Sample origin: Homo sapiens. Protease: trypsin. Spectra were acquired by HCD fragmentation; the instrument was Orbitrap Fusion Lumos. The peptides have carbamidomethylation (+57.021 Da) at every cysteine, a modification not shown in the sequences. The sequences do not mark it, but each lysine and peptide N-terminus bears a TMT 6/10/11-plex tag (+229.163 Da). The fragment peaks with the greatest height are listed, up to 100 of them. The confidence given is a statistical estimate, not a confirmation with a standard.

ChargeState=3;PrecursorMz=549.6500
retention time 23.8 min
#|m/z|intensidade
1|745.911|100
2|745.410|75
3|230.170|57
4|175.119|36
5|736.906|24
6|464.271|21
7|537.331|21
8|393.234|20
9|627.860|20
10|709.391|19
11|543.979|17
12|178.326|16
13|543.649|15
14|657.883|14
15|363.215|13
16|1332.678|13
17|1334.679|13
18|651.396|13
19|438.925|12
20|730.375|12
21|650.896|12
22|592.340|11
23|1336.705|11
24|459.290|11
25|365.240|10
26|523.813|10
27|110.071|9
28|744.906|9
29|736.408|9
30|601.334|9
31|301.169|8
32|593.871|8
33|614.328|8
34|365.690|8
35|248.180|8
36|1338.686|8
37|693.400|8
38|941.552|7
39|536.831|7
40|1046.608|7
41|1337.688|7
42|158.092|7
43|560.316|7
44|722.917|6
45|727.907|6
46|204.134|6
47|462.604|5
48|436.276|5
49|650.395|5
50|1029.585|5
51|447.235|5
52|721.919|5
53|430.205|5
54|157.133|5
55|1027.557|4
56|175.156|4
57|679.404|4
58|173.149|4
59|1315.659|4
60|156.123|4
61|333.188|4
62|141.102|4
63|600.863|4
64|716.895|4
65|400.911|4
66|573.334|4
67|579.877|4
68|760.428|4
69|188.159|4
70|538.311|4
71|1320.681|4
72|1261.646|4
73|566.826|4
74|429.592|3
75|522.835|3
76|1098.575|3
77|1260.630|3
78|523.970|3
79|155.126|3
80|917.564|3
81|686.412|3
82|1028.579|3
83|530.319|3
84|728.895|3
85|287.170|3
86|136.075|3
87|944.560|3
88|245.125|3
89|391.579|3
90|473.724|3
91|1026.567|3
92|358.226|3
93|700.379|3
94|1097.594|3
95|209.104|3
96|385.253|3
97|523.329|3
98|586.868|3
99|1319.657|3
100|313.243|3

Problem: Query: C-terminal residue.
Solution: Arginine [R].

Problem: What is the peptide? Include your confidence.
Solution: YAHEKLNASR
Confidence: 99%
Close rivals: n/a

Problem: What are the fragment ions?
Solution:
mz,ion
175.119,y1
333.188,y3
447.235,y4
560.316,y5
917.564,y6
459.290,y6^2
1046.608,y7
523.813,y7^2
592.340,y8^2
627.860,y9^2
393.234,b1
464.271,b2
601.334,b3
301.169,b3^2
730.375,b4
365.690,b4^2
600.863,b6^2
657.883,b7^2
693.400,b8^2
158.092,y1-NH3
245.125,y2-NH3
430.205,y4-NH3
1029.585,y7-NH3
727.907,b9-H2O^2
365.240,a1
436.276,a2
573.334,a3
543.649,prec-H2O^3
543.979,prec-NH3^3
110.071,imm H
136.075,imm Y
230.170,cleaved tag

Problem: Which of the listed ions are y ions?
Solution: y1, y3, y4, y5, y6, y7, y8 and y9.

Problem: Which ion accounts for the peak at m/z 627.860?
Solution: What appears at m/z 627.860 is y9^2, namely the last 9 residues (AHEKLNASR), charge 2+.